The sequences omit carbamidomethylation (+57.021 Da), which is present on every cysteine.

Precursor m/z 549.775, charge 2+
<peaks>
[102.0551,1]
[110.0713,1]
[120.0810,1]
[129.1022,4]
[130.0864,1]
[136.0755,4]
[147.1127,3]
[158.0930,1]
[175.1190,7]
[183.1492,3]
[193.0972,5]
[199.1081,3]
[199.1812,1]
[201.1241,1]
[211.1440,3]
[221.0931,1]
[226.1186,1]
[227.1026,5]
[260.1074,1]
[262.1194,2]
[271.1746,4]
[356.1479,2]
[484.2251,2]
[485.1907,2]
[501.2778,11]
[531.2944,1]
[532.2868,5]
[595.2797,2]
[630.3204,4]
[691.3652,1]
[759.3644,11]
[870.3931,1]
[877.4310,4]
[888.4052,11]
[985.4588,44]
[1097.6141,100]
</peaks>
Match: LPEEEPQTR (0.99)
PTMs: none; Chemical formula: C46H75N13O18; Calculated mass: 1097.5353 Da; Matched intensity: 41%; Neutral mass: 1097.535 Da; Order not shown by the fragments: P6-T8
Ions assigned:
Imm-E: 102.0551
y1-NH3: 158.0930
y1: 175.1190
a2: 183.1492
b2: 211.1440
int. PEE: 356.1479
y8-H2O++: 484.2251
int. PEEE: 485.1907
y4: 501.2778
y5: 630.3204
y6: 759.3644
y7-H2O: 870.3931
y7: 888.4052
y8: 985.4588

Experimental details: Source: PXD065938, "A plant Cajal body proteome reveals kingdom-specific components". The origin of the sample is Nicotiana benthamiana. Experimental condition: material: leaf nuclear fractions and isolated Cajal bodies; extract: fluorescence-activated sorted nuclei and particles, crosslink reversed; method: label-free, Orbitrap Exploris 480, top20 HCD; pooled peak list. Proteins were digested with trypsin. Fragments with a clear isotope pattern were recalculated as singly charged ions.